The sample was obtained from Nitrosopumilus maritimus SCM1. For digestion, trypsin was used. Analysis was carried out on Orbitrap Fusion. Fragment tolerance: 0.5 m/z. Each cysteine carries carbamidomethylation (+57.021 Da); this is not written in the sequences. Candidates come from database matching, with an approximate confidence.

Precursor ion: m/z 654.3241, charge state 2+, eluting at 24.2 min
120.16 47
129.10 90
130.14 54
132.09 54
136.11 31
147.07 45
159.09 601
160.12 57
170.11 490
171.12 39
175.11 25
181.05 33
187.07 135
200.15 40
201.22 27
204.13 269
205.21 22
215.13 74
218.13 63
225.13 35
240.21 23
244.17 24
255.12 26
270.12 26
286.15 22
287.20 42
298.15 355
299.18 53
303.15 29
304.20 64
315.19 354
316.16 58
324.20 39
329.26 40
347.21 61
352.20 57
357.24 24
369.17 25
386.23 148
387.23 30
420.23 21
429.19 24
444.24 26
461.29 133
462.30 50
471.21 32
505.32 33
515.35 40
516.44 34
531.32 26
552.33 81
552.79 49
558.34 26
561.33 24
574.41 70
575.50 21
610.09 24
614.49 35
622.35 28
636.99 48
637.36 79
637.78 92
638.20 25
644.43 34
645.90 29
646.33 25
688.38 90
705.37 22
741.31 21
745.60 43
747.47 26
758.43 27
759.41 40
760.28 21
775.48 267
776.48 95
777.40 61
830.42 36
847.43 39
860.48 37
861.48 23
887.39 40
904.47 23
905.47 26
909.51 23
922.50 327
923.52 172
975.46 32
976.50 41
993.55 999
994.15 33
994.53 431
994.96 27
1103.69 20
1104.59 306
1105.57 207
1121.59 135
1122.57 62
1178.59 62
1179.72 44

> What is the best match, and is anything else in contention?
WQAFSNLNEAK - 0.99

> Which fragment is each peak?
147.07 = y1, 218.13 = y2, 347.21 = y3, 461.29 = y4, 574.41 = y5, 688.38 = y6, 775.48 = y7, 922.50 = y8, 993.55 = y9, 1121.59 = y10, 315.19 = b2, 386.23 = b3, 847.43 = b7, 129.10 = y1-H2O, 200.15 = y2-H2O, 329.26 = y3-H2O, 444.24 = y4-NH3, 758.43 = y7-NH3, 904.47 = y8-H2O, 905.47 = y8-NH3, 976.50 = y9-NH3, 1104.59 = y10-NH3, 552.33 = y10-H2O^2+, 298.15 = b2-NH3, 369.17 = b3-NH3, 515.35 = b4-H2O, 830.42 = b7-NH3, 287.20 = a2, 505.32 = a4, 120.16 = imm(F), 387.23 = b3 isotope, 462.30 = y4 isotope, 575.50 = y5 isotope, 776.48 = y7 isotope, 923.52 = y8 isotope, 1105.57 = y10-NH3 isotope, 1122.57 = y10 isotope

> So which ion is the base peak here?
It is y9 at m/z 993.55: the last 9 residues (AFSNLNEAK), charge 1+.

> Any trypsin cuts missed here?
Missed sites: 0.